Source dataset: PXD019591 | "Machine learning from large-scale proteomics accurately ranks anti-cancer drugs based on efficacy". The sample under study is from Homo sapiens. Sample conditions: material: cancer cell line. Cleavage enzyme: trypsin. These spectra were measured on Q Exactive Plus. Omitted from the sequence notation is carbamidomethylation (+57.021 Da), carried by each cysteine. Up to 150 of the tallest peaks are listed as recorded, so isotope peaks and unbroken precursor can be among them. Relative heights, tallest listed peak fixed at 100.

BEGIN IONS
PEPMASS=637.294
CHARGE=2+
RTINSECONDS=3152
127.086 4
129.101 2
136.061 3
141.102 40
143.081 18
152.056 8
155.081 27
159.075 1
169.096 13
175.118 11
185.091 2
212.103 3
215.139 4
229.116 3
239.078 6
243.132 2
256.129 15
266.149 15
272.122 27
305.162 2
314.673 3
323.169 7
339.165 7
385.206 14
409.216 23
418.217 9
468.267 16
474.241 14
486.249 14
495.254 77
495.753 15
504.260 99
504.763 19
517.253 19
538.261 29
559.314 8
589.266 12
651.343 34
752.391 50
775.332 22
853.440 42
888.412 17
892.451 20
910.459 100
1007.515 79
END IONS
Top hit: S[Phospho]VPGTTLESFR [0.99]
Modifications: phosphorylation on S1 | Chemical formula: C52H85N14O21P | Calculated monoisotopic mass: 1272.5751 Da | Matched intensity: 74% | Backbone bonds with an ion: 8 of 10 | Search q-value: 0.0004 | From protein: Rho guanine nucleotide exchange factor 28 (ARHGEF28, Q8N1W1) | Protein positions: 758-768 | Protein's organism: Homo sapiens | Precursor neutral mass: 1272.573 Da | Stretches of unproven order: S1-V2, S9-F10
Ions assigned: y1 at 175.12, y3 at 409.22, y4 at 538.26, y5 at 651.34, y6 at 752.39, y7 at 853.44, y8 at 910.46, y9 at 1007.52, y9++ at 504.26, y2-NH3 at 305.16, y7-H2O++ at 418.22, y8-H2O at 892.45, y9-H2O++ at 495.25, b2-H3PO4 at 169.10, b3-H3PO4 at 266.15, b4-H3PO4 at 323.17, a2 at 239.08, internal PG-CO at 127.09, internal PG at 155.08, internal GT at 159.08, internal TL at 215.14, internal LE at 243.13, internal PGT at 256.13, y9-H2O++ isotope at 495.75, y9++ isotope at 504.76